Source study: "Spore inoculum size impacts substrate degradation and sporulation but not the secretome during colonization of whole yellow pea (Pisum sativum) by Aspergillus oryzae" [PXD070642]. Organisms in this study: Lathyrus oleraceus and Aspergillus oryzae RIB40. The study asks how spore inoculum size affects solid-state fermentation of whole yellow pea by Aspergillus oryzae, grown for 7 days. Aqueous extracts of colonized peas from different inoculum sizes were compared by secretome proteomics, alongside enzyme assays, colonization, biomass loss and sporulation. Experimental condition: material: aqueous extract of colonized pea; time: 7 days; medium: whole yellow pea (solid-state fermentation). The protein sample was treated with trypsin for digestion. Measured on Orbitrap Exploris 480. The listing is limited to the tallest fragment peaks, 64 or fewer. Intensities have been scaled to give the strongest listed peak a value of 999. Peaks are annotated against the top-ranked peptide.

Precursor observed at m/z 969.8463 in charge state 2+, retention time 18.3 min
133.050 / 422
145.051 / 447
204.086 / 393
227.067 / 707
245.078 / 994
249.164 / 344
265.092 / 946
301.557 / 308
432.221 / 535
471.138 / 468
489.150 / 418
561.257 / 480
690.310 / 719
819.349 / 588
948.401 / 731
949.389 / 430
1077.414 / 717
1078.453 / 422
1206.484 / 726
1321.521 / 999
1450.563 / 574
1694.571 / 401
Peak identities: 432.221 = y3, 561.257 = y4, 690.310 = y5, 819.349 = y6, 948.401 = y7, 1077.414 = y8, 1206.484 = y9, 1321.521 = y10, 1450.563 = y11, 245.078 = b2, 489.150 = b4, 227.067 = b2-H2O, 471.138 = b4-H2O
Candidate: EDEDEDEEEEEEREQ
Assignment confidence: 0.99
Next best: none in contention
Modifications: none
Elemental formula: C73H107N19O43
Calculated monoisotopic mass: 1937.6770 Da
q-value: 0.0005
Observed mass: 1937.678 Da
Residues the ladder does not order: E1-D2, E3-D4, R13-Q15